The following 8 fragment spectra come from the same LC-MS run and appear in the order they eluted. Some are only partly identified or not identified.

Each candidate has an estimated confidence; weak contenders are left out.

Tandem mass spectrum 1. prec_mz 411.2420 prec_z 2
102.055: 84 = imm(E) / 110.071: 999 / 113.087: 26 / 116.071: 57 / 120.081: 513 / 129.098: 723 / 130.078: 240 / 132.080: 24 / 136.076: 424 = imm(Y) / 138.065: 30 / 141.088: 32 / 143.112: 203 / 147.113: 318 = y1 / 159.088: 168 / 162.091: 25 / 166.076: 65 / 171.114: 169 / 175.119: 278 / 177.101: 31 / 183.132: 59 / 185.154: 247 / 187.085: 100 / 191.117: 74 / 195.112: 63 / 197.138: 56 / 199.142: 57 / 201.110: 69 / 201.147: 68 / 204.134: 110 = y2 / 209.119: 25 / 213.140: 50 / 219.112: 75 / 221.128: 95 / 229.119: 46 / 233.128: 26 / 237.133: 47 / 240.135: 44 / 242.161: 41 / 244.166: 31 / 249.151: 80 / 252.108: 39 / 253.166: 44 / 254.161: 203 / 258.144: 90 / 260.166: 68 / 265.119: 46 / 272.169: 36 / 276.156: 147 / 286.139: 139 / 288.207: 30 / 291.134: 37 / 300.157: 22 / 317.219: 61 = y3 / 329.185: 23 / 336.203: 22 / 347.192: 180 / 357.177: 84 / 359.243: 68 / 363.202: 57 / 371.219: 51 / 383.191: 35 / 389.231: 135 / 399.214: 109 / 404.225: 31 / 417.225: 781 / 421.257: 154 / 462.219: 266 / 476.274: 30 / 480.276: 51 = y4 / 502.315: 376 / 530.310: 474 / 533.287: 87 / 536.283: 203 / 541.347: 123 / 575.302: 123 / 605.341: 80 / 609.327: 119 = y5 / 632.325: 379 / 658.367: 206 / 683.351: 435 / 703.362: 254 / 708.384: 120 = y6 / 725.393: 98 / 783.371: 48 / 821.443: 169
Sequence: LVEYIGK, 0.80; else LVEYLGK, 0.10
Likely co-fragmented peptide: RPYIAGLDAEK/3 at m/z 411.56, with b2 (254.161) | y2 (276.156) | y3 (347.192) | b3 (417.225) | y4 (462.219) | b4 (530.310) | y5 (575.302) | y6 (632.325) | b6 (658.367) | y7 (703.362)

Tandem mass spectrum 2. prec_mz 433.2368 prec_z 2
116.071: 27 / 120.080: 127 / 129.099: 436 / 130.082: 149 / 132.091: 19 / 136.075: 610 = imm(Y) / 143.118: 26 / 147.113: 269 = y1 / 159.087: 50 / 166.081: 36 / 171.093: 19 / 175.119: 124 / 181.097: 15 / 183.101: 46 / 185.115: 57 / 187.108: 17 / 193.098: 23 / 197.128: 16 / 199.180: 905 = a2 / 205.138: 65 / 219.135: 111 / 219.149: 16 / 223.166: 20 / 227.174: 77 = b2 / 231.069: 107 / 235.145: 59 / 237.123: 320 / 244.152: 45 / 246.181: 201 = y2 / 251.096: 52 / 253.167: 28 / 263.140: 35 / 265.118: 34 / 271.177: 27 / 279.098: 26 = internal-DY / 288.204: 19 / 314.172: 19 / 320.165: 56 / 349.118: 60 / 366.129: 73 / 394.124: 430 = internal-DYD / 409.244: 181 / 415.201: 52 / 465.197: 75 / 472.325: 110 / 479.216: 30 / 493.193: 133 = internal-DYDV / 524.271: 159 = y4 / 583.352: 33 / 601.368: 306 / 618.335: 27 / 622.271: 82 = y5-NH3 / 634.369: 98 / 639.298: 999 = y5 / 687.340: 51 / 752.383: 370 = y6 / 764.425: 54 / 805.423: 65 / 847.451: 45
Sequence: LLDYDVK, 0.80

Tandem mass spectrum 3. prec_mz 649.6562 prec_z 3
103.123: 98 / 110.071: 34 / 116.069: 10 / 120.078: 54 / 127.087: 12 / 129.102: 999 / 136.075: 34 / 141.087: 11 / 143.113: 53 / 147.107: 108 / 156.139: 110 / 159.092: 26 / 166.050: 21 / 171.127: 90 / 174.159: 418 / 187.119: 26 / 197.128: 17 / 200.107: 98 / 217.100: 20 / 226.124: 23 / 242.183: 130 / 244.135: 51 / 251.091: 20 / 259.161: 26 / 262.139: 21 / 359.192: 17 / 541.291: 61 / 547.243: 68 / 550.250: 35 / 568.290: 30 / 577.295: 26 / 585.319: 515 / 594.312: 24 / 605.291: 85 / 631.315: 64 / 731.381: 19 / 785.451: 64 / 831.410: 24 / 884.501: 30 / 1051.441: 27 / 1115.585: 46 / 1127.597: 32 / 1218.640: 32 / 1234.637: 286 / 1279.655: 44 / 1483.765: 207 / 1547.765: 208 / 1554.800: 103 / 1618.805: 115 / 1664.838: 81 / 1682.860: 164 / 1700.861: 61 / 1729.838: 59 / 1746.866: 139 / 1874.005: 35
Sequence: no reliable match

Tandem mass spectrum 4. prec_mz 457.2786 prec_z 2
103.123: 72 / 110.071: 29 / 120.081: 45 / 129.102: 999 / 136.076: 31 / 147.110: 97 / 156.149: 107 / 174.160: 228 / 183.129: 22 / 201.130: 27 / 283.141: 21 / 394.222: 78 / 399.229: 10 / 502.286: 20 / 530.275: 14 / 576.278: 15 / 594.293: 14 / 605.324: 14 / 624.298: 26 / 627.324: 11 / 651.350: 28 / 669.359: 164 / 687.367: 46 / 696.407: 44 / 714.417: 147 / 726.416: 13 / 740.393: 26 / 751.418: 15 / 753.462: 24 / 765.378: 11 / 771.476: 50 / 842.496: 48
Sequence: not identified

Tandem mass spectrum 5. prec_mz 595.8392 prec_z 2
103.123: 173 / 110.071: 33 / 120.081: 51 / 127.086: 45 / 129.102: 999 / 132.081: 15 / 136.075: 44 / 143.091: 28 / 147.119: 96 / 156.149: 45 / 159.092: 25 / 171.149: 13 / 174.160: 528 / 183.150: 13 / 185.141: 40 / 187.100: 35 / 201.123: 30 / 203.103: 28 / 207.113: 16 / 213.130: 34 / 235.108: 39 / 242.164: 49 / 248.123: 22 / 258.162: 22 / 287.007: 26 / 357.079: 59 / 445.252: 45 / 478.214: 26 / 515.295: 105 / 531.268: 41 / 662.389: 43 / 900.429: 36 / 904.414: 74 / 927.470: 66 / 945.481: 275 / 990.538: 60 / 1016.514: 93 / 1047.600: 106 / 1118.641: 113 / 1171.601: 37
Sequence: not identified

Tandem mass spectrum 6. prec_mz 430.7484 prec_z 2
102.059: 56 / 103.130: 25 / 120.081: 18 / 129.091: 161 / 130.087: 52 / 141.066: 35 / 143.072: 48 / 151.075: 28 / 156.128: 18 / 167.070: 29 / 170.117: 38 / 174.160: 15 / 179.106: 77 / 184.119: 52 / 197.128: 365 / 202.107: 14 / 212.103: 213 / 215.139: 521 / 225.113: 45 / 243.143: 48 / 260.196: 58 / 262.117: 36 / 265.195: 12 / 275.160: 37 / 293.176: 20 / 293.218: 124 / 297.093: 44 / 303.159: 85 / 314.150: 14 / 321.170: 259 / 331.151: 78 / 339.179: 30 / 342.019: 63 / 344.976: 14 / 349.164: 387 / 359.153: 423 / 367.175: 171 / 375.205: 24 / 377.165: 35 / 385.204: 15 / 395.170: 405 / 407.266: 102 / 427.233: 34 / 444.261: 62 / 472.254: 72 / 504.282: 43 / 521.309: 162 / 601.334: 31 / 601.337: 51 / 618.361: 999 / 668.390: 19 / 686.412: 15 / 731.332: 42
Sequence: not identified

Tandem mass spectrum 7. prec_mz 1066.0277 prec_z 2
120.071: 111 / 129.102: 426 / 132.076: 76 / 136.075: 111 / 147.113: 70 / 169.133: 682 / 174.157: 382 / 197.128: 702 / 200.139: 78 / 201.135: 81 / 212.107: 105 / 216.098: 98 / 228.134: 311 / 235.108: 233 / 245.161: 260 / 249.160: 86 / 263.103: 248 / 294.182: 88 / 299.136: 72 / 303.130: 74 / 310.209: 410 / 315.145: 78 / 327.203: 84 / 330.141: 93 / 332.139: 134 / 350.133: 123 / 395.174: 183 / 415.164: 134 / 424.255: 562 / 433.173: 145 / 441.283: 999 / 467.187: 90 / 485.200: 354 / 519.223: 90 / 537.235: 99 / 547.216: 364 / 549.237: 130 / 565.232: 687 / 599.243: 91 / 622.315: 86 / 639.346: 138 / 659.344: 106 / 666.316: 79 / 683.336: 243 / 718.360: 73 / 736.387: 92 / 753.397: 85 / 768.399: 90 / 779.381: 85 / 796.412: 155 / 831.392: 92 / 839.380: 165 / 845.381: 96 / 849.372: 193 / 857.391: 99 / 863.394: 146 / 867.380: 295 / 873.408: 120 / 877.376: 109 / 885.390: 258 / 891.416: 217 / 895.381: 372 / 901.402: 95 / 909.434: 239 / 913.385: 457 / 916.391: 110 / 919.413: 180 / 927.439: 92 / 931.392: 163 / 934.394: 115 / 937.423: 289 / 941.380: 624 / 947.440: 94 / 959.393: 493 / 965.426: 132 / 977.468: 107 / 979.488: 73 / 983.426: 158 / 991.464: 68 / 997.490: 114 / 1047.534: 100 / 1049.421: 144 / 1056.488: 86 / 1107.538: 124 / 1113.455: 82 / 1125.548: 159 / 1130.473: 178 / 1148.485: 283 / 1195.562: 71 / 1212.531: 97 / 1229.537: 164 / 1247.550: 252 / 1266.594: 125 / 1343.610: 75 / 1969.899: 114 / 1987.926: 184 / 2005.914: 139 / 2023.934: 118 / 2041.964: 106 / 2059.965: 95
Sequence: not identified

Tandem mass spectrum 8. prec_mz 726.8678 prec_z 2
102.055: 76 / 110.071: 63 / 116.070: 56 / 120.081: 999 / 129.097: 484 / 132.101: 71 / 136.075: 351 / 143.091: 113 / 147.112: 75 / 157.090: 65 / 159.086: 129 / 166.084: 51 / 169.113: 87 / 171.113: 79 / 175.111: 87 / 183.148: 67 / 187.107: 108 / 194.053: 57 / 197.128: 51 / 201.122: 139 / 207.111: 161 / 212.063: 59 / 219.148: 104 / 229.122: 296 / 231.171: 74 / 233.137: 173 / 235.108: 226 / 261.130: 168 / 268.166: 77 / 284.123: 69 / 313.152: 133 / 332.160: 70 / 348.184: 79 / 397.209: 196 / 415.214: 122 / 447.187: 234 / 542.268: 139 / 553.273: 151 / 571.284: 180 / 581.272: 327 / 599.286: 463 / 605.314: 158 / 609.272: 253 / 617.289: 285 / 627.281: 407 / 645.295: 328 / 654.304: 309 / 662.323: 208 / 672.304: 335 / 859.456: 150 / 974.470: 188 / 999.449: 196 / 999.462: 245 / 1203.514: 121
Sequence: unidentified

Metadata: Proteins were subjected to digestion with trypsin.